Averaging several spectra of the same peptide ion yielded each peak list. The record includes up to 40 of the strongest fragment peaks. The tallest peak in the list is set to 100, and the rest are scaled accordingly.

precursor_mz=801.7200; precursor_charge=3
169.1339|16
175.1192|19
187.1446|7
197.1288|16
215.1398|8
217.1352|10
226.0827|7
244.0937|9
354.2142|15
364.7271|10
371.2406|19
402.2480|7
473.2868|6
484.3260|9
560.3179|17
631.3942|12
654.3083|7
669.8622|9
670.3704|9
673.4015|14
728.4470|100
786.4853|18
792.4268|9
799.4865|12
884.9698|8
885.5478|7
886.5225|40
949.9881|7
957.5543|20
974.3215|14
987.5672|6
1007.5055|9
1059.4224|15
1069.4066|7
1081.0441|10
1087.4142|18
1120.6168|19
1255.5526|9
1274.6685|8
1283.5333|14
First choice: ENFDEWMIPVYASAPFIPVR with a sodium ion in place of a proton (+21.982 Da) (unlocalised)
Confidence in the match: 99%
Peak identities: 728.4470 y6 | 886.5225 y8 | 957.5543 y9 | 1120.6168 y10 | 371.2406 y3 | 175.1192 y1 | 1087.4142 b8 | 197.1288 internal PV | 169.1339 internal PV-CO | 354.2142 y3-NH3 | 1059.4224 a8 | 1283.5333 b10 | 799.4865 y7 | 631.3942 y5 | 364.7271 y6++ | 484.3260 y4 | 1255.5526 a10 | 244.0937 b2 | 1069.4066 b8-H2O | 226.0827 b2-H2O

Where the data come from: The biological material was derived from Escherichia coli. The peptide ions were fragmented by HCD.